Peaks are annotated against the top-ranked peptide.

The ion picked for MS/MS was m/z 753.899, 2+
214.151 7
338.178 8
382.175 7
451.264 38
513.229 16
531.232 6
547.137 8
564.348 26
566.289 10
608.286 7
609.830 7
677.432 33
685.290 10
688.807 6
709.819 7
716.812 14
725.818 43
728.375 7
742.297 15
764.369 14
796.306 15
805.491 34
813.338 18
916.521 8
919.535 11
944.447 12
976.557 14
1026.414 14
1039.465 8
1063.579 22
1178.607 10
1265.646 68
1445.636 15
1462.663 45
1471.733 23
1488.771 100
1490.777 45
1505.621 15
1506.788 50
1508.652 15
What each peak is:
mz,ion
451.26,y3
564.35,y4
677.43,y5
805.49,y7
919.54,y8
976.56,y9
1063.58,y10
1178.61,y11
1265.65,y12
531.23,b5
513.23,b5-H2O
742.30,b8-NH3
813.34,b9-NH3
214.15,a2
1506.79,precursor
Peptide matches:
1) QISDSGNGALIYLR 99%
PTMs: none
Chemical formula: C65H107N19O22
Calculated monoisotopic mass: 1505.7838 Da
Intensity explained: 44%
Cleavages seen: 9 of 13
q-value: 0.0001
From protein: Multifunctional fusion protein (ribA, A0A0H3C6U2)
Organism: Caulobacter vibrioides
Neutral mass: 1505.783 Da
Order not shown by the fragments: Q1-I2, G8-A9, Y12-R14

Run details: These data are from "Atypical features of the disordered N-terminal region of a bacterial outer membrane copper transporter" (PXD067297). This sample is of Caulobacter vibrioides NA1000 origin. The sample: strain: NA1000; medium: PYE. Proteins were digested with trypsin. Mass spectrometer used: timsTOF Pro.